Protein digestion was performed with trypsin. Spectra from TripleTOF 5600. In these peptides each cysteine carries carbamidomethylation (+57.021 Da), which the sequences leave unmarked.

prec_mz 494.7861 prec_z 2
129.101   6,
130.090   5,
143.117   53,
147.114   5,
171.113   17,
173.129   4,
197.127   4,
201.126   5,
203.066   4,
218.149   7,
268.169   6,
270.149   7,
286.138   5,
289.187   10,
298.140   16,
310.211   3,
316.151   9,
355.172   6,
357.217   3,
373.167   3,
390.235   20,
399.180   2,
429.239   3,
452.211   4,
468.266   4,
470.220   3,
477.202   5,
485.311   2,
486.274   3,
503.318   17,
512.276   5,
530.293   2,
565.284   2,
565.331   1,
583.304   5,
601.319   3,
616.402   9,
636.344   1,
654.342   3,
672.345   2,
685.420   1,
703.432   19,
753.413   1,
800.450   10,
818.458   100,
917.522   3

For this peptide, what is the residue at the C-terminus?
Lysine (K)

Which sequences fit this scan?
AVDSLLTAAK
Confidence: near certain
Next best: nothing close

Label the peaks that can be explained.
147.114 y1
218.149 y2
289.187 y3
390.235 y4
503.318 y5
616.402 y6
703.432 y7
818.458 y8
917.522 y9
171.113 b2
286.138 b3
373.167 b4
129.101 y1-H2O
201.126 y2-NH3
485.311 y5-H2O
685.420 y7-H2O
800.450 y8-H2O
753.413 b8-H2O
143.117 a2
486.274 prec-NH3++
203.066 DS internal
298.140 DSL-H2O internal
316.151 DSL internal

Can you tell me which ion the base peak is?
m/z: 818.458 | Ion: y8 | Description: the last 8 residues (DSLLTAAK), charge 1+

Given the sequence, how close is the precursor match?
With a calculated m/z of 494.7873, the error comes to -2.4 ppm.